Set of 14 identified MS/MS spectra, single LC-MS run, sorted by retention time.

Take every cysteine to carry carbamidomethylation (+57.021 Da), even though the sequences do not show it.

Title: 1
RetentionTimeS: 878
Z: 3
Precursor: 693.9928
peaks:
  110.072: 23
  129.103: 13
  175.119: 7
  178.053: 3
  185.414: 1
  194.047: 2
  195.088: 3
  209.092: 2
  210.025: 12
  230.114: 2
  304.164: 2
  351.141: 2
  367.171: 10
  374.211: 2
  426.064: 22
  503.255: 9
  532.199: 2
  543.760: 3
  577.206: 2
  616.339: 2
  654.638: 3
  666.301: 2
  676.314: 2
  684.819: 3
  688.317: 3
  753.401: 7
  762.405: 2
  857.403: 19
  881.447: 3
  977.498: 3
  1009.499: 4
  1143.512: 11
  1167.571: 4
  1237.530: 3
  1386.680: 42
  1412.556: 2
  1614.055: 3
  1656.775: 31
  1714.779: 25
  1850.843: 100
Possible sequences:
- TQHGPSSSMGTQQHLEQAR: 99%
Cleavages seen: 11 of 18
Protein: Transmembrane protein (ACA1_377750, L8GRR3)
Residues: 37-55
Measured neutral mass: 2078.957 Da
Identified fragments: {"110.07": "immonium H", "175.12": "y1", "195.09": "internal HG", "230.11": "b2", "367.17": "b3", "374.21": "y3", "503.26": "y4", "616.34": "y5", "684.82": "y12-NH3++", "688.32": "parent-NH3+++", "753.40": "y6", "857.40": "y16++", "881.45": "y7", "1009.50": "y8", "1167.57": "y10", "1656.78": "y15", "1850.84": "y17"}

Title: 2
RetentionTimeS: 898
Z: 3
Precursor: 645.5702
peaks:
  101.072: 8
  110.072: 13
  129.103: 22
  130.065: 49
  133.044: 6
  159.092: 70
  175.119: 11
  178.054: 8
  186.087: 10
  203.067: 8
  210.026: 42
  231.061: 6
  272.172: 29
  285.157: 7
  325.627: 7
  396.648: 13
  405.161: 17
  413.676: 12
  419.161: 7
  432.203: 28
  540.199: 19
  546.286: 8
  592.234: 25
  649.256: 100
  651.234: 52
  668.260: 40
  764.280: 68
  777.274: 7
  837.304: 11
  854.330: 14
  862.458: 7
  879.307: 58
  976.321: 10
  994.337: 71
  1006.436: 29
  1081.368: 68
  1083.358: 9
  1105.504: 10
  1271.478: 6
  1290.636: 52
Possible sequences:
- QCHGGQWSDDDGCCPR: 99%
Cleavages seen: 11 of 15
Measured neutral mass: 1933.689 Da
Identified fragments: {"101.07": "a1", "110.07": "immonium H", "133.04": "immonium C(cam)", "159.09": "immonium W", "175.12": "y1", "186.09": "internal GQ", "203.07": "internal SD", "231.06": "internal DD", "272.17": "y2", "325.63": "b6-H2O++", "419.16": "b7-NH3++", "432.20": "y3", "540.20": "b5", "592.23": "y4", "649.26": "y5", "651.23": "b6-NH3", "668.26": "b6", "764.28": "y6", "837.30": "b7-NH3", "854.33": "b7", "879.31": "y7", "976.32": "y8-H2O", "994.34": "y8", "1081.37": "y9"}

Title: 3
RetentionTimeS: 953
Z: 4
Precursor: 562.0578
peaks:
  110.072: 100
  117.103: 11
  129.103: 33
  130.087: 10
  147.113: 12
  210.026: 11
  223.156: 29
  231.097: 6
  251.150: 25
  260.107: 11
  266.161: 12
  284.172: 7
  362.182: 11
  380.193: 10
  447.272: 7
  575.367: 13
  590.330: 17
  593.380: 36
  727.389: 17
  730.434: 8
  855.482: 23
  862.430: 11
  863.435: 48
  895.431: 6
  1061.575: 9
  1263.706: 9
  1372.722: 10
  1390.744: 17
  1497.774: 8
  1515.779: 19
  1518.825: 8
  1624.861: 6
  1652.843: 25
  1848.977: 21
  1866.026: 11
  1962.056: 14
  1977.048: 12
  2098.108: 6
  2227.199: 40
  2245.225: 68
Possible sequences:
- HIEPIHKTEVTTEHPVLHK: 99%
Cleavages seen: 11 of 18
Measured neutral mass: 2244.202 Da
Identified fragments: {"110.07": "immonium H", "129.10": "y1-H2O", "130.09": "y1-NH3", "147.11": "y1", "223.16": "a2", "231.10": "internal TE", "251.15": "b2", "266.16": "y2-H2O", "284.17": "y2", "362.18": "b3-H2O", "380.19": "b3", "447.27": "internal HPVL", "590.33": "b5", "593.38": "y5", "727.39": "b6", "730.43": "y6", "855.48": "b7", "1061.58": "y9", "1372.72": "y12-H2O", "1390.74": "y12", "1497.77": "b13-H2O", "1515.78": "b13", "1518.83": "y13", "1652.84": "b14", "1848.98": "b16", "1866.03": "y16", "1962.06": "b17", "1977.05": "y17-H2O"}

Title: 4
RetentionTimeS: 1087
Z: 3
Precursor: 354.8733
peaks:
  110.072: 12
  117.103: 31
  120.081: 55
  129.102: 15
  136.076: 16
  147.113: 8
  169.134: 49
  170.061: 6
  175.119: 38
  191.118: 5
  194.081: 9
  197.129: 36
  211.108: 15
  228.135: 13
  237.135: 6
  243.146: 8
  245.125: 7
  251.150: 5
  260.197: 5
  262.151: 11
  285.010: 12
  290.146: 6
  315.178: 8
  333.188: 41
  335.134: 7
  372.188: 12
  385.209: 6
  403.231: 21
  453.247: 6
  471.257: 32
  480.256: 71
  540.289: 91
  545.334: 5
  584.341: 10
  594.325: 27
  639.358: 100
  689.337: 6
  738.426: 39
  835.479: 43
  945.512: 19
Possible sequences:
- VQPVVHIDR: 99%
Cleavages seen: 7 of 8
Protein: Uncharacterized protein (ACA1_182020, L8HA38)
Residues: 71-79
Measured neutral mass: 1061.598 Da
Identified fragments: {"110.07": "immonium H", "169.13": "internal PV-CO", "175.12": "y1", "197.13": "internal PV", "211.11": "b2-NH3", "228.14": "b2", "237.14": "internal VH", "251.15": "internal HI", "290.15": "y2", "403.23": "y3", "540.29": "y4", "639.36": "y5", "738.43": "y6", "835.48": "y7"}

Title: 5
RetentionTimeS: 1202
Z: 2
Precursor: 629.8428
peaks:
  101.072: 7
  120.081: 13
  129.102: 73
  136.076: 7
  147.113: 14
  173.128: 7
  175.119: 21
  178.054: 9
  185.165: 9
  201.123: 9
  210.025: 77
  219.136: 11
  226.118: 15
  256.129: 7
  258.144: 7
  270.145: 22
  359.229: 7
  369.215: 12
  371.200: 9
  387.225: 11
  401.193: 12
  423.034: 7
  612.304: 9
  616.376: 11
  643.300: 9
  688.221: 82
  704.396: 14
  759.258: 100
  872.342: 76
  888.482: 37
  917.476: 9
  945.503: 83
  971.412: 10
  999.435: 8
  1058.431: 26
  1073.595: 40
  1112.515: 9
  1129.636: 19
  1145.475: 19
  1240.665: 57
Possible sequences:
- ANKGPSPALFEK: 90%
Cleavages seen: 5 of 11
Protein: 60S ribosomal protein L7a (ACA1_271300, L8GNH8)
Residues: 41-52
Measured neutral mass: 1257.671 Da
Identified fragments: {"120.08": "immonium F", "129.10": "y1-H2O", "147.11": "y1", "256.13": "internal SPA", "258.14": "y2-H2O", "369.22": "internal SPAL", "371.20": "b4", "704.40": "y6", "888.48": "y8", "945.50": "y9", "1073.60": "y10"}

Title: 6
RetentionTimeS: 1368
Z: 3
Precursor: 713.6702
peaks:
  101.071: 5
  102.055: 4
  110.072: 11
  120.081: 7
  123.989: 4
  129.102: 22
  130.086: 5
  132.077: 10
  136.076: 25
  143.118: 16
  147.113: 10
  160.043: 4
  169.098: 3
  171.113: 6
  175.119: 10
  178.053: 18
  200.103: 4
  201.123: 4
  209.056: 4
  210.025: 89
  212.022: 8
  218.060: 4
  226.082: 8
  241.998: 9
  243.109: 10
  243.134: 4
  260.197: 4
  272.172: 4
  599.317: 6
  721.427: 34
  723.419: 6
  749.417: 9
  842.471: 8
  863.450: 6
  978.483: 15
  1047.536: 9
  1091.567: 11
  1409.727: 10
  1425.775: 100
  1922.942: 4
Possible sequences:
- NQAEDVNNYLDNPDYVKK: 90%
Cleavages seen: 6 of 17
Protein: E1 ubiquitin-activating enzyme (ACA1_145820, L8GDY0)
Residues: 639-656
Measured neutral mass: 2137.989 Da
Identified fragments: {"101.07": "immonium Q", "102.06": "immonium E", "129.10": "y1-H2O", "130.09": "y1-NH3", "136.08": "immonium Y", "147.11": "y1", "226.08": "b2-NH3", "243.11": "b2", "749.42": "y6", "863.45": "y7", "978.48": "y8", "1091.57": "y9"}

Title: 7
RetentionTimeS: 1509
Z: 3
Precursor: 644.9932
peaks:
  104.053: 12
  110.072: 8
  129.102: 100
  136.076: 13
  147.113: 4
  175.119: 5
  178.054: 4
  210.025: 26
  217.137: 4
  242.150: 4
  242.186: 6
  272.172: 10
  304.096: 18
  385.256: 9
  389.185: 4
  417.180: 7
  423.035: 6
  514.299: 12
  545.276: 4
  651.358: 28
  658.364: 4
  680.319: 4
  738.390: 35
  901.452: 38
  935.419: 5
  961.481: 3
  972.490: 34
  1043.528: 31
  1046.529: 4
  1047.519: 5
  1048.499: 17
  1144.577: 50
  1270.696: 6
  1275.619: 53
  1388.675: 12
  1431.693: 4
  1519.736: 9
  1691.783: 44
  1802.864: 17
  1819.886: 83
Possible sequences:
- IKGDMIMTAAYSHELPR: 99%
Cleavages seen: 15 of 16
Protein: Ribosomal L18p/L5e family (ACA1_378220, L8GRC7)
Residues: 69-85
Measured neutral mass: 1931.958 Da
Identified fragments: {"104.05": "immonium M", "110.07": "immonium H", "136.08": "immonium Y", "175.12": "y1", "242.19": "b2", "272.17": "y2", "304.10": "internal GDM", "385.26": "y3", "417.18": "internal GDMI", "514.30": "y4", "545.28": "b5", "651.36": "y5", "658.36": "b6", "738.39": "y6", "901.45": "y7", "961.48": "b9", "972.49": "y8", "1043.53": "y9", "1144.58": "y10", "1275.62": "y11", "1519.74": "y13", "1691.78": "y15", "1802.86": "y16-NH3", "1819.89": "y16"}

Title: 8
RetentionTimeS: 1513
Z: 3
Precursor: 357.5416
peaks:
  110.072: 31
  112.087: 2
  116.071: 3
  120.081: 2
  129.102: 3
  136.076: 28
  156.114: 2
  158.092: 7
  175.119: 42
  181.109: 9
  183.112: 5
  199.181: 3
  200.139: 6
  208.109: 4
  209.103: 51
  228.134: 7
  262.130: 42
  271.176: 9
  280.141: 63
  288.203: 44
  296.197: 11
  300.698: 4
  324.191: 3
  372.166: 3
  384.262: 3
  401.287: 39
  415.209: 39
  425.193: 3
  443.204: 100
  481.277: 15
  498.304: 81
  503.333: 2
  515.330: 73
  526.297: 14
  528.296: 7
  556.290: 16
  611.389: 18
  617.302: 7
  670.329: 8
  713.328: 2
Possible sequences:
- HAAYLNLLR: 99%
Cleavages seen: 7 of 8
Protein: Uncharacterized protein (ACA1_292810, L8HJK7)
Residues: 456-464
Measured neutral mass: 1069.603 Da
Identified fragments: {"110.07": "immonium H", "112.09": "immonium R-NH3", "136.08": "immonium Y", "158.09": "y1-NH3", "175.12": "y1", "181.11": "a2", "200.14": "internal LN-CO", "209.10": "b2", "228.13": "internal LN", "262.13": "b3-H2O", "271.18": "y2-NH3", "280.14": "b3", "288.20": "y2", "384.26": "y3-NH3", "401.29": "y3", "415.21": "a4", "425.19": "b4-H2O", "443.20": "b4", "498.30": "y4-NH3", "515.33": "y4", "528.30": "a5", "556.29": "b5", "611.39": "y5-NH3", "670.33": "b6"}

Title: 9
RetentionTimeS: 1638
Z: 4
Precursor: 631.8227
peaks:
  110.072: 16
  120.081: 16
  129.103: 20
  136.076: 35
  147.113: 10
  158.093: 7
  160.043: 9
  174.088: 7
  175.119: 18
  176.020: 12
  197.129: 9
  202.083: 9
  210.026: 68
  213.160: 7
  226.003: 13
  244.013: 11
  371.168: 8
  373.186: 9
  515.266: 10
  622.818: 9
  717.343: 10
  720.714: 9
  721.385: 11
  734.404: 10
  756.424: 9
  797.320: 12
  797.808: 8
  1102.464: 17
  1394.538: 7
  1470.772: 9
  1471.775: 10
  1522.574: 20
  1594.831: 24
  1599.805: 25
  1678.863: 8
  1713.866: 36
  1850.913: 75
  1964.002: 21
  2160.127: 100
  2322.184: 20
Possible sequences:
- NSYPVLHNESGALIGIDREFHR: 90%
Cleavages seen: 9 of 21
Protein: Eukaryotic translation initiation factor 3 subunit F (ACA1_045340, L8H161)
Residues: 69-90
Measured neutral mass: 2523.262 Da
Identified fragments: {"110.07": "immonium H", "120.08": "immonium F", "136.08": "immonium Y", "158.09": "y1-NH3", "174.09": "a2", "175.12": "y1", "197.13": "internal PV", "202.08": "b2", "213.16": "internal VL", "515.27": "y8++", "720.71": "y19+++", "1470.77": "y13", "1471.78": "y13 iso1", "1599.81": "y14", "1713.87": "y15", "1850.91": "y16", "1964.00": "y17", "2160.13": "y19"}

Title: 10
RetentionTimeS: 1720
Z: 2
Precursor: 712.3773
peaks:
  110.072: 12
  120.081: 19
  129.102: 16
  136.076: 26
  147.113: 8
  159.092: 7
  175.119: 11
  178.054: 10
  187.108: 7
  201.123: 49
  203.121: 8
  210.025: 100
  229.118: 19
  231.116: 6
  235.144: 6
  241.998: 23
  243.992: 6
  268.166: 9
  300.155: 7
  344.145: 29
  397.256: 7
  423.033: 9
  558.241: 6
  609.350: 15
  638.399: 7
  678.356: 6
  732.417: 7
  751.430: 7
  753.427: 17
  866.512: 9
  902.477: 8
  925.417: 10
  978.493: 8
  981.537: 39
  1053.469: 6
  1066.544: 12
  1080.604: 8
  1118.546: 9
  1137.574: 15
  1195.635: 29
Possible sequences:
- DVDIDIDIQHLK: 99%
Cleavages seen: 6 of 11
Protein: Uncharacterized protein (ACA1_393020, L8H2Q6)
Residues: 66-77
Measured neutral mass: 1422.740 Da
Identified fragments: {"110.07": "immonium H", "129.10": "y1-H2O", "147.11": "y1", "187.11": "a2", "397.26": "y3", "558.24": "b5", "638.40": "y5", "753.43": "y6", "866.51": "y7", "981.54": "y8"}

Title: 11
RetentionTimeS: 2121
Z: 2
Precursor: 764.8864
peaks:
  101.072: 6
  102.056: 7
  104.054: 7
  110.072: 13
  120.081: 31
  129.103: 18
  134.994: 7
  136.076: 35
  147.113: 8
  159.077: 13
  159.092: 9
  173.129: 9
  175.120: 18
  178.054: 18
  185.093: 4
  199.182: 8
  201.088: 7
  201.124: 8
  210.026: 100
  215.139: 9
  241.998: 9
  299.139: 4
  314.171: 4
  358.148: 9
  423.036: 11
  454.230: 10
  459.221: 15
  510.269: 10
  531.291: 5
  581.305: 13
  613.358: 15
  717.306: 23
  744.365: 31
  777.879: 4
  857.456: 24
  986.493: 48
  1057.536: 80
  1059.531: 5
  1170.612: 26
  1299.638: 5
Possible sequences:
- TGAELAELYASFTR: 99%
Cleavages seen: 9 of 13
Protein: phosphopyruvate hydratase (ACA1_275720, L8GRZ9)
Residues: 273-286
Measured neutral mass: 1527.758 Da
Identified fragments: {"102.06": "immonium E", "120.08": "immonium F", "136.08": "immonium Y", "159.08": "b2", "175.12": "y1", "201.09": "internal AE", "314.17": "internal AEL", "454.23": "b5-H2O", "510.27": "y4", "581.31": "y5", "744.37": "y6", "857.46": "y7", "986.49": "y8", "1057.54": "y9", "1170.61": "y10"}

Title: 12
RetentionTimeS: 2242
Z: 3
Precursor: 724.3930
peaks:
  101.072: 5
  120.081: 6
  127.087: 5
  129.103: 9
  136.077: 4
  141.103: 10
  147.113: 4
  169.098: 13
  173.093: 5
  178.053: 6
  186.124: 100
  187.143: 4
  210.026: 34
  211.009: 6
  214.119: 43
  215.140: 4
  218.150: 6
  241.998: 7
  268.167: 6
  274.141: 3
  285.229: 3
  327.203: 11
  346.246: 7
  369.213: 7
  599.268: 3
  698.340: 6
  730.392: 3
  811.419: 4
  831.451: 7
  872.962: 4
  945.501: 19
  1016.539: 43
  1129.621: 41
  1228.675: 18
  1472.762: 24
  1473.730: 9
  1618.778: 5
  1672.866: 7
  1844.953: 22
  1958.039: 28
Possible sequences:
- NVLTATVDEVLANENELKAK: 99%
Cleavages seen: 11 of 19
Protein: Proteasome (Prosome, macropain) 26S subunit, non ATPase, 32, putative (ACA1_369190, L8GZ19)
Residues: 65-84
Measured neutral mass: 2170.157 Da
Identified fragments: {"129.10": "y1-H2O", "147.11": "y1", "173.09": "internal TA", "186.12": "a2", "187.14": "internal LT-CO", "214.12": "b2", "215.14": "internal LT", "218.15": "y2", "274.14": "internal TAT", "327.20": "b3", "346.25": "y3", "831.45": "y7", "945.50": "y8", "1016.54": "y9", "1129.62": "y10", "1472.76": "y13", "1672.87": "y15", "1844.95": "y17", "1958.04": "y18"}

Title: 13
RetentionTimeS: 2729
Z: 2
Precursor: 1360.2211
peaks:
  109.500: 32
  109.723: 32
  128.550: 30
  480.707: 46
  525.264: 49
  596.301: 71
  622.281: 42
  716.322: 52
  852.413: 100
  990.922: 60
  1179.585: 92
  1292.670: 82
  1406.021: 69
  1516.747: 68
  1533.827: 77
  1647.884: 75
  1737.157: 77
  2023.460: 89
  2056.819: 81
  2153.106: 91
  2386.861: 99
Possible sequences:
- AYPLADNQLSIQLLDLVQQATNYK: 90%
Cleavages seen: 6 of 23
Protein: Ribosomal protein L7Ae/L30e/S12e/Gadd45 family protein (ACA1_223050, L8GS62)
Residues: 9-32
Measured neutral mass: 2718.428 Da
Identified fragments: {"525.26": "y4", "596.30": "y5", "852.41": "y7", "1179.59": "y10", "1292.67": "y11", "1533.83": "y13"}

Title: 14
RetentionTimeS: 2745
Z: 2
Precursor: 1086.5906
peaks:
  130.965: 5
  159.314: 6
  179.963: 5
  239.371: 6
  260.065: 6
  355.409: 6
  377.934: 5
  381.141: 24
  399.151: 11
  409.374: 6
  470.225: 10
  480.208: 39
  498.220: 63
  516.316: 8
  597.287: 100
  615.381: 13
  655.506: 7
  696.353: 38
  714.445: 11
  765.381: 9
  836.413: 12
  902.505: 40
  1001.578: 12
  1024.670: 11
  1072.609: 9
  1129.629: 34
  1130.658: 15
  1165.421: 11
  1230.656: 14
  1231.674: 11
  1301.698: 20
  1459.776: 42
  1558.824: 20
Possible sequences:
- QGETVVVSAATGAVGMVVGQLAK: 90%
Cleavages seen: 9 of 22
Protein: Oxidoreductase, zincbinding dehydrogenase superfamily protein (ACA1_315630, L8GYF9)
Residues: 155-177
Measured neutral mass: 2171.167 Da
Identified fragments: {"399.15": "b4-NH3", "498.22": "b5-NH3", "516.32": "y5", "597.29": "b6-NH3", "615.38": "y6", "696.35": "b7-NH3", "714.45": "y7", "902.51": "y9", "1001.58": "y10", "1072.61": "y11", "1129.63": "y12", "1301.70": "y14", "1459.78": "y16"}

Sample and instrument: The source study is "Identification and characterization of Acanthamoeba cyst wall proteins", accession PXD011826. Biological source: Acanthamoeba castellanii str. Neff. Sample details: strain: Neff; material: purified mature cyst walls. Proteolysis: trypsin.